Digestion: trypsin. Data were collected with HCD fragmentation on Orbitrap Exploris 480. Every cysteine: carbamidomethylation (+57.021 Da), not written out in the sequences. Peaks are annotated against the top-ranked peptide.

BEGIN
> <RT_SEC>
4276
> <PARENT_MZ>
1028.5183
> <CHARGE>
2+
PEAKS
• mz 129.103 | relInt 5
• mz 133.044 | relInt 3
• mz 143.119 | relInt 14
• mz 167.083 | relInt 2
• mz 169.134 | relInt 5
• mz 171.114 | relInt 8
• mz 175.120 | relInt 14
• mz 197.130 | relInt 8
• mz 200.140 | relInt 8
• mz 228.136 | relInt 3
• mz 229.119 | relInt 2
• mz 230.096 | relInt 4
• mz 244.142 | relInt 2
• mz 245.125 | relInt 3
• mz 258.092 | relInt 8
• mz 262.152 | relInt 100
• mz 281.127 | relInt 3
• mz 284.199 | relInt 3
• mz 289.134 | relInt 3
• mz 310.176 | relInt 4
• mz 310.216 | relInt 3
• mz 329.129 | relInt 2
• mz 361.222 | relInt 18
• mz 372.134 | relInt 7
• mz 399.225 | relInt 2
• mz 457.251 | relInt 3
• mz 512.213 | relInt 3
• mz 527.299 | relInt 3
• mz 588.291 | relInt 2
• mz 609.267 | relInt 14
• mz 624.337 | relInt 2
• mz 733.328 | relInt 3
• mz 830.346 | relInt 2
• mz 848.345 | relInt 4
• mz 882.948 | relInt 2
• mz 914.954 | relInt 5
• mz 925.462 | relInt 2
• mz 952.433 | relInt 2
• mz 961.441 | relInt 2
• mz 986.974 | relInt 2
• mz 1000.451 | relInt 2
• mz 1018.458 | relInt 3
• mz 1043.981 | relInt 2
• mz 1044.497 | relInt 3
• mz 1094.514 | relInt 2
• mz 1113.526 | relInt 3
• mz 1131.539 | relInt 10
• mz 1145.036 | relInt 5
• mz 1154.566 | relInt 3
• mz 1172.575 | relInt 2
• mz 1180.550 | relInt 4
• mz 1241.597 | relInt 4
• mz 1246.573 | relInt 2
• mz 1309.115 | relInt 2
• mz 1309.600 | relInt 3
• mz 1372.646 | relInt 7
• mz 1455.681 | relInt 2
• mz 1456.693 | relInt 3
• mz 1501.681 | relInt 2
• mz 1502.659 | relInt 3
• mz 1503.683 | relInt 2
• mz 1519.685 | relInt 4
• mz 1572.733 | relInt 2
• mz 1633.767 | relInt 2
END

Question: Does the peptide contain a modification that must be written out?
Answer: Yes, the peptide bears oxidation on M6.

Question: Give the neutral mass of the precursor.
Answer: 2055.022 Da, i.e. (m/z − 1.00728) × 2.

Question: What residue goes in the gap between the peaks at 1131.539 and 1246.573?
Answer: The observed gap, 115.034, agrees with the residue mass of aspartate (D), 115.027.

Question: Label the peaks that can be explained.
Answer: 310.176 -> y2 +YK | 624.337 -> y5 +NTV | 925.462 -> y8 +DSV | 1154.566 -> y10 +TQ | 1241.597 -> y11 +S | 1372.646 -> y12 +M | 1519.685 -> y13 +M(ox) | 914.954 -> y16^2+ +PVI | 228.136 -> b2 +NI | 1131.539 -> b10 | 1246.573 -> b11 +D | 129.103 -> y1-H2O | 1455.681 -> y13-CH4SO | 1501.681 -> y13-H2O | 1502.659 -> y13-NH3 | 882.948 -> y16-CH4SO^2+ | 1113.526 -> b10-H2O | 200.140 -> a2 | 1456.693 -> y13-CH4SO M+1

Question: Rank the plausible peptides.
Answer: NIPVIM(ox)MSTQDSVNTVYK
ID confidence: probable

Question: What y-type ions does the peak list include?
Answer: y2, y5, y8, y10, y11, y12, y13 and y16.